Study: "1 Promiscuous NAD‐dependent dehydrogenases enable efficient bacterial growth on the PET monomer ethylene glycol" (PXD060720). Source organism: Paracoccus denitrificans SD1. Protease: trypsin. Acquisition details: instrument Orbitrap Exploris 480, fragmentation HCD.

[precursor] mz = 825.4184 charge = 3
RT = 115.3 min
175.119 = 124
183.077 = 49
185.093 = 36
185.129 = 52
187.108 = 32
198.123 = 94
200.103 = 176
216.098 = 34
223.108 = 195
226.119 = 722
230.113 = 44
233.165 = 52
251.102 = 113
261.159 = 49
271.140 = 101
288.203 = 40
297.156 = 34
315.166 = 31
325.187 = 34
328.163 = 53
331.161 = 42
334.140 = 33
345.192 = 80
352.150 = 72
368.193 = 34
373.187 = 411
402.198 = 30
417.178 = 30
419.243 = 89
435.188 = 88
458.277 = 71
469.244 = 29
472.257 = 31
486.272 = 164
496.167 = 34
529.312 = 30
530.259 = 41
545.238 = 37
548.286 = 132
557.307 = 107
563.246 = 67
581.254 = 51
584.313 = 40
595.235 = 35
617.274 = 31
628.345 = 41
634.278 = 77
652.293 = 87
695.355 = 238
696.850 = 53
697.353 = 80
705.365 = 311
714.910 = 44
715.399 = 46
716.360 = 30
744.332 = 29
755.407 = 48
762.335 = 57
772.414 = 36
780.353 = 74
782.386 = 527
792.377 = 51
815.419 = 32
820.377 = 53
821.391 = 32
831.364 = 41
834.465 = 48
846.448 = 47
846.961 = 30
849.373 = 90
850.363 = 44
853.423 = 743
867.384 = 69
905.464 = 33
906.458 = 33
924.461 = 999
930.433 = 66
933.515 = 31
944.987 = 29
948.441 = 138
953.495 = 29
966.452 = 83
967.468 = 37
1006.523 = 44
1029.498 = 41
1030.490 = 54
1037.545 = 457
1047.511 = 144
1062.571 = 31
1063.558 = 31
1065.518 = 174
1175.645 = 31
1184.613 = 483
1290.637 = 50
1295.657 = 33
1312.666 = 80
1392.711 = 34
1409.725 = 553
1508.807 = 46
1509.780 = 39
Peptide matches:
  SYTTQAQSVVPQFLAASFEMLR, probability 99%
Formula: C111H172N28O34S
Theoretical neutral mass: 2473.2311 Da
Precursor mass error: +0.9 ppm
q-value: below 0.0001
Protein: Polyhydroxyalkonate synthesis repressor, PhaR (Pden_0960, A1B0M7)
Neutral mass: 2473.233 Da
Order not shown by the fragments: S1-Y2, T4-Q5
Ion assignments: y1 (175.119) | y2 (288.203) | y3 (419.243) | y4 (548.286) | y5 (695.355) | y6 (782.386) | y7 (853.423) | y8 (924.461) | y9 (1037.545) | y10 (1184.613) | y11 (1312.666) | y12 (1409.725) | y12^2 (705.365) | b2 (251.102) | b3 (352.150) | b5 (581.254) | b6 (652.293) | b7 (780.353) | b8 (867.384) | b9 (966.452) | b10 (1065.518) | b12 (1290.637) | y8-H2O (906.458) | y12-NH3^2 (696.850) | b3-H2O (334.140) | b4-H2O (435.188) | b5-H2O (563.246) | b6-H2O (634.278) | b7-H2O (762.335) | b8-H2O (849.373) | b8-NH3 (850.363) | b9-H2O (948.441) | b10-H2O (1047.511) | a2 (223.108) | int(LA) (185.129) | int(SV) (187.108) | int(PQ-CO) (198.123) | int(QA) (200.103) | int(QS) (216.098) | int(PQ) (226.119) | int(TQ) (230.113) | int(FL-CO) (233.165) | int(FL) (261.159) | int(QSV-H2O) (297.156) | int(QSV) (315.166) | int(VPQ) (325.187) | int(QAQ) (328.163) | int(TTQ) (331.161) | int(PQF) (373.187) | int(TTQA) (402.198) | int(VPQF) (472.257) | int(PQFL) (486.272) | int(PQFLA) (557.307) | int(PQFLAA) (628.345) | y12-NH3^2 M+1 (697.353)